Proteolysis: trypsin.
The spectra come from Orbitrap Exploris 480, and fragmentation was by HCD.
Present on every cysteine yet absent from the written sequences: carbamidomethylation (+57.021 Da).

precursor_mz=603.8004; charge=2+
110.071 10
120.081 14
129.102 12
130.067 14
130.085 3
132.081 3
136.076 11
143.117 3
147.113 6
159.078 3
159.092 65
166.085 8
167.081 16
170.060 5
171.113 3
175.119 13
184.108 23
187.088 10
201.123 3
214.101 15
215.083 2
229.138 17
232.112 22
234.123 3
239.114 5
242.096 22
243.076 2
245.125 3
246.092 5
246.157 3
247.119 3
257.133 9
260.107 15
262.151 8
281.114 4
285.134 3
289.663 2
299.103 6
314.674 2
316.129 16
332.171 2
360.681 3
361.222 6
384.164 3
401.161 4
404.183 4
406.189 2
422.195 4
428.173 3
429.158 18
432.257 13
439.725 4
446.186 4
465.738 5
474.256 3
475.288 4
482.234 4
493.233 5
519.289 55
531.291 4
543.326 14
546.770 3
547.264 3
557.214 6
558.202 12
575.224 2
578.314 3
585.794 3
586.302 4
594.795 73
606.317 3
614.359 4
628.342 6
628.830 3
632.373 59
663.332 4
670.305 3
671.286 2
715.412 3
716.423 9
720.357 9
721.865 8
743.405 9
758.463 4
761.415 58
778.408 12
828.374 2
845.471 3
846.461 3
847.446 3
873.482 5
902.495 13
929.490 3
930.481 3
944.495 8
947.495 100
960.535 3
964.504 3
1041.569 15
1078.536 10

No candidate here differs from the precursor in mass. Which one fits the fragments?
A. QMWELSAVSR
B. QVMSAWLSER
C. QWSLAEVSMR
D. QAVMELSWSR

A fits best.

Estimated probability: 99%
Peak assignments: 143.117: int AV-CO; 159.078: int SA; 159.092: W immonium; 171.113: int AV; 175.119: y(1); 201.123: int LS; 232.112: a(2); 242.096: b(2)-H2O; 245.125: y(2)-NH3; 260.107: b(2); 262.151: y(2); 316.129: int WE; 361.222: y(3); 428.173: b(3)-H2O; 429.158: b(3)-NH3; 432.257: y(4); 446.186: b(3); 465.738: y(8)-NH3++; 474.256: y(8)++; 519.289: y(5); 557.214: b(4)-H2O; 558.202: b(4)-NH3; 575.224: b(4); 594.795: precursor-H2O++; 614.359: y(6)-H2O; 632.373: y(6); 670.305: b(5)-H2O; 671.286: b(5)-NH3; 743.405: y(7)-H2O; 761.415: y(7); 828.374: b(7)-H2O; 929.490: y(8)-H2O; 947.495: y(8); 1078.536: y(9)